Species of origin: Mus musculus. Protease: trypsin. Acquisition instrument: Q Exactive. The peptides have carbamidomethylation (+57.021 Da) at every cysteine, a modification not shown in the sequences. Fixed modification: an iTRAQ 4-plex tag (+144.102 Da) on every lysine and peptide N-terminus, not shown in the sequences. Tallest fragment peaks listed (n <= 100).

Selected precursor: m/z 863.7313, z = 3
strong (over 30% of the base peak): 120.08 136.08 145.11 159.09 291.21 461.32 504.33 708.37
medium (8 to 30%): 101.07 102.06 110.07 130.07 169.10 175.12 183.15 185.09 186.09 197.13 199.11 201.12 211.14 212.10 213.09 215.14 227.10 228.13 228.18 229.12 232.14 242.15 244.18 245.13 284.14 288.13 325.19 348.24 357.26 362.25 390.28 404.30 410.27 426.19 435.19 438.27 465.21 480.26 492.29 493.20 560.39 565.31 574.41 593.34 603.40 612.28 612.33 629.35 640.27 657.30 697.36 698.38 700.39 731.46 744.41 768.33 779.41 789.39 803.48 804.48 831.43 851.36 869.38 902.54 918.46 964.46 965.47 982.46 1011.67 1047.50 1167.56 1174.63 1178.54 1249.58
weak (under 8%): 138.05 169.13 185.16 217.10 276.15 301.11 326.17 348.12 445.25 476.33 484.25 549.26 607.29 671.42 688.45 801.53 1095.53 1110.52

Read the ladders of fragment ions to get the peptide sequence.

The uncharged mass of the precursor at m/z 863.7313 (3+) is 2588.172 Da.

y series | from C-terminus | start H2O + H+ (19.018):
y1 175.12: +156.10 = R
y 492.29: +317.17 = residues left unassigned
y 629.35: +137.06 = H
y 700.39: +71.04 = A
y 831.43: +131.04 = M
y 918.46: +87.03 = S
y 1047.50: +129.04 = E
y 1178.54: +131.04 = M
y 1249.58: +71.04 = A
From the last y ion up to MH+: 1339.60 = residues left unassigned

b ladder from the N-terminus, baseline proton = 1.007:
b1 276.15: +275.14 = M with the terminal +144.10
b3 493.20: +217.05 = a gap that could be C(+57.02) + G
b4 640.27: +147.07 = F
b5 768.33: +128.06 = Q
b6 869.38: +101.05 = T
b7 982.46: +113.08 = L/I
b8 1110.52: +128.06 = Q

The complement of y 1249.58 lies 230.09 from b 1110.52: a gap that could be E + T

The steps fix M[gap 217.05]FQTLQ[gap 230.09]AMESMAH[gap 317.17]R, where a mass stands for residues that they leave open. I and L are not distinguished.

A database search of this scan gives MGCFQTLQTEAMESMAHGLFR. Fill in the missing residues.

Gap 217.05 -> GC[+57.0215] (217.052)
Gap 230.09 -> TE (230.090)
Gap 317.17 -> GLF (317.174)
The whole peptide comes to 2588.177 Da, against 2588.172 measured.

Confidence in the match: 99%
Assignments: 101.07 [Q immonium], 102.06 [E immonium], 110.07 [H immonium], 120.08 [F immonium], 145.11 [cleaved tag], 175.12 [y1], 276.15 [b1], 348.12 [internal-MES], 465.21 [a3], 492.29 [y4], 493.20 [b3], 612.28 [a4], 612.33 [y5-NH3], 629.35 [y5], 640.27 [b4], 700.39 [y6], 768.33 [b5], 831.43 [y7], 851.36 [b6-H2O], 869.38 [b6], 918.46 [y8], 964.46 [b7-H2O], 965.47 [b7-H2O isotope], 982.46 [b7], 1047.50 [y9], 1110.52 [b8], 1178.54 [y10], 1249.58 [y11]